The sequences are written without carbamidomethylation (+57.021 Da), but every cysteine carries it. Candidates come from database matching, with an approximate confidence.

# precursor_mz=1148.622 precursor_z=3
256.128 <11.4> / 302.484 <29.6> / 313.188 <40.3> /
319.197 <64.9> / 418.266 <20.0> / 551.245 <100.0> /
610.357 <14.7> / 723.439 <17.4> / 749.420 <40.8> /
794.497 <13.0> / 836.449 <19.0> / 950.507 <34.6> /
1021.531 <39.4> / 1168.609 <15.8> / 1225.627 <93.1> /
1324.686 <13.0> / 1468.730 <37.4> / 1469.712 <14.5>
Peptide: AQIPSILANGGGSVVNIASILGSVGFANSPAYVTAK
Assignment confidence: high, 90%
Formula: C154H251N41O48
Calculated monoisotopic mass: 3442.8460 Da
Share of listed intensity explained: 75%
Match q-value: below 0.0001
Measured neutral mass: 3442.844 Da
Stretches of unproven order: A1-I3, P4-I6, A8-L21, G22-S23, P30-Y32, T34-K36
Assignments:
- int. SPA, 256.128
- b3+, 313.188
- y3+, 319.197
- y4+, 418.266
- b6+, 610.357
- b7+, 723.439
- y7+, 749.420
- y8+, 836.449
- y9+, 950.507
- y10+, 1021.531
- y11+, 1168.609
- y12+, 1225.627
- y13+, 1324.686
- y15+, 1468.730

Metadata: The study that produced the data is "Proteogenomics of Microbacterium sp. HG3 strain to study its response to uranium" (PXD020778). Sample source (organism): Microbacterium sp. Protease for the digest: trypsin. Instrument: Q Exactive HF.